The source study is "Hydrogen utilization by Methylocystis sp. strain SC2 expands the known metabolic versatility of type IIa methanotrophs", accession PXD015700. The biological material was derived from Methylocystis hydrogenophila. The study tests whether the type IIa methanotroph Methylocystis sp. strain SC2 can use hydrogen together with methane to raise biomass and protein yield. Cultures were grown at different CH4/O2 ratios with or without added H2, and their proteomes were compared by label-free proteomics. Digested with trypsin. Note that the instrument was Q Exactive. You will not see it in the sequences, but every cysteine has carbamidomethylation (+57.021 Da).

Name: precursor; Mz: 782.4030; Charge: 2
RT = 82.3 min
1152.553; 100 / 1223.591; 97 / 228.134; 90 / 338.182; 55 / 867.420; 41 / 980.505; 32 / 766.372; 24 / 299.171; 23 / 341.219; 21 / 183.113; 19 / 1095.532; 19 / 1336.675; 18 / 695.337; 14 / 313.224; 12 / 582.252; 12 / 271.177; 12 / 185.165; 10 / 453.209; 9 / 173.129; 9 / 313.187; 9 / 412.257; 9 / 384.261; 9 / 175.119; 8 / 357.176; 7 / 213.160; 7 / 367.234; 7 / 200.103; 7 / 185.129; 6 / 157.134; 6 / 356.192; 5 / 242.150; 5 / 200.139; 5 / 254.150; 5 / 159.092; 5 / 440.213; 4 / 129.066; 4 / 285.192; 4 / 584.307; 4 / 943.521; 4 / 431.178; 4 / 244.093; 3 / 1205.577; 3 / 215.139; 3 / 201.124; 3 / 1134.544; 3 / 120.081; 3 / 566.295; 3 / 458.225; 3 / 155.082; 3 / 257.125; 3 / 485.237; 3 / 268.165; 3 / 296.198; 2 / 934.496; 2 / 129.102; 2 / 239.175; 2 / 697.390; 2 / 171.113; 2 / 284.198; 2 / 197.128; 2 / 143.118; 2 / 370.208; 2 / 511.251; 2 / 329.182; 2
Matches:
  GAVIAGELTAIDDYR (confidence 98%)
Modifications: none
Molecular formula: C68H110N18O24
Explained intensity: 64%
Backbone bonds with an ion: 8 of 14
Precursor neutral mass: 1562.791 Da
Order not shown by the fragments: G1-A2, E7-D12
Explained peaks: 129.066: b2, 143.118: int AV-CO, 157.134: int IA-CO, 171.113: int AV, 175.119: y1, 185.129: int IA, 185.165: int VI-CO, 197.128: int LT-H2O, 200.139: a3, 213.160: int VI, 215.139: int LT, 228.134: b3, 242.150: int IAG, 284.198: int AVI, 313.224: a4, 338.182: y2, 341.219: b4, 384.261: a5, 412.257: b5, 453.209: y3, 1095.532: y9, 1134.544: y10-H2O, 1152.553: y10, 1205.577: y11-H2O, 1223.591: y11, 1336.675: y12